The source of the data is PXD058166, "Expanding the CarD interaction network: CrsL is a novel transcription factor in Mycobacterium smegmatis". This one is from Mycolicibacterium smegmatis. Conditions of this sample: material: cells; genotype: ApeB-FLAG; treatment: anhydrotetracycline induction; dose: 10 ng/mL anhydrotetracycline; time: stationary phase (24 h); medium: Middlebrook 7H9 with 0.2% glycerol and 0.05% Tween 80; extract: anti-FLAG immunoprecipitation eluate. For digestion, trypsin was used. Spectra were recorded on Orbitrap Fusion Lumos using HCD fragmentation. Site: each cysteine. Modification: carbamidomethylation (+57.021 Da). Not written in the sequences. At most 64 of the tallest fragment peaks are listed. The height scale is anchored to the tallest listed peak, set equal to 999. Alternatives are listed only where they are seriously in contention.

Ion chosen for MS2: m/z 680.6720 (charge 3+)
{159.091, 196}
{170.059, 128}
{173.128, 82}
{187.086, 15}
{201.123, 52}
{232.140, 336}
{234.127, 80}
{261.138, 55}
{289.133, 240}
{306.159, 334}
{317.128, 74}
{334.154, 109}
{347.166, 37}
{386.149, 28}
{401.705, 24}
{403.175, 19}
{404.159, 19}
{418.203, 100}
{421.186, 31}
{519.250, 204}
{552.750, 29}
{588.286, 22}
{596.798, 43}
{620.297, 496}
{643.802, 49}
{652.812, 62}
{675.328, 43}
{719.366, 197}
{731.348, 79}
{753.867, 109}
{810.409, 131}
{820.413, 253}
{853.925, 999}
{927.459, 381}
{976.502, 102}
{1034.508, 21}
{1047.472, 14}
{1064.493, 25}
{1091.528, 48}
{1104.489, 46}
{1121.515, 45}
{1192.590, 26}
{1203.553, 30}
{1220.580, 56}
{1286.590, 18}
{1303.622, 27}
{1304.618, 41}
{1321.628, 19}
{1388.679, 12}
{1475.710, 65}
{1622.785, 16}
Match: WFSLCRVDGVTVTTADGR (99%)
Elemental formula: C88H138N26O28S | Monoisotopic mass: 2038.9895 Da | Mass error: +2.3 ppm | Order not fixed by the main ion series: C5-V7, G17-R18
Peak identities:
159.091: imm. W
173.128: internal SL-CO
201.123: internal SL
232.140: y2
306.159: a2
334.154: b2
347.166: y3
401.705: y8-H2O(2+)
403.175: b3-H2O
418.203: y4
421.186: b3
519.250: y5
552.750: b9-NH3(2+)
620.297: y6
652.812: b11-NH3(2+)
719.366: y7
753.867: y14(2+)
810.409: y15(2+)
820.413: y8
853.925: y16(2+)
927.459: y17(2+)
976.502: y10
1047.472: b8-NH3
1064.493: b8
1091.528: y11
1104.489: b9-NH3
1121.515: b9
1192.590: a10
1203.553: b10-NH3
1220.580: b10
1303.622: b11-H2O
1304.618: b11-H2O M+1
1321.628: b11
1622.785: b14